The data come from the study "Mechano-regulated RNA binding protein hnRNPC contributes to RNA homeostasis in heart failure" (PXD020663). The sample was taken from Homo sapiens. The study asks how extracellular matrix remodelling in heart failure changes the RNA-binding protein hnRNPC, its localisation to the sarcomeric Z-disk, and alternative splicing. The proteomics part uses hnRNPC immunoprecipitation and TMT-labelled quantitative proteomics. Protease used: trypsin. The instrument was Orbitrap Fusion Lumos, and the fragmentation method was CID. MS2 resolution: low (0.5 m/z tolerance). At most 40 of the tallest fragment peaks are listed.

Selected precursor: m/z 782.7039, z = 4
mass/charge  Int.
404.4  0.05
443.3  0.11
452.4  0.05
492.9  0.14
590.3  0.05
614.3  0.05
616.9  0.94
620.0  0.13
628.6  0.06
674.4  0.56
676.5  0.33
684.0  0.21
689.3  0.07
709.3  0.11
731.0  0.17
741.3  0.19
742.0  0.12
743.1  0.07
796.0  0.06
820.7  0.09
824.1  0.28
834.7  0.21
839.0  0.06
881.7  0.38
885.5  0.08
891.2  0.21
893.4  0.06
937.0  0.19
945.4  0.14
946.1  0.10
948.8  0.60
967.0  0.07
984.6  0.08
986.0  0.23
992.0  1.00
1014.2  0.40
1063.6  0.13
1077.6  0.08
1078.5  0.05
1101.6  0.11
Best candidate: [+304.2071]-VVSVLTVVHQDWLN[+0.9840]GK[+304.2071]EYK[+304.2071]
Chance of being right: 98%
Also possible: none
Modifications: a TMTpro tag on the N-terminus, deamidation on N14, a TMTpro tag on K16 and a TMTpro tag on K19 | Calculated mass: 3126.7899 Da | Precursor error: -1.1 ppm | Intensity explained: 68% | Bond coverage: 13 of 18 | Taxon: Homo sapiens
Assigned peaks:
404.4: b1
590.3: b3
614.3: y2
616.9: y5 2+
620.0: b9 2+
674.4: y6 2+
676.5: y11 3+
684.0: b10 2+
731.0: y7 2+
741.3: b11 2+
796.0: b16 3+
824.1: y8 2+
834.7: b12 2+
839.0: b17 3+
881.7: y9 2+
885.5: b6-H2O
891.2: b13 2+
893.4: b18 3+
945.4: y10 2+
948.8: b14 2+
984.6: b7-H2O
1014.2: y11 2+
1063.6: y12 2+
1101.6: b8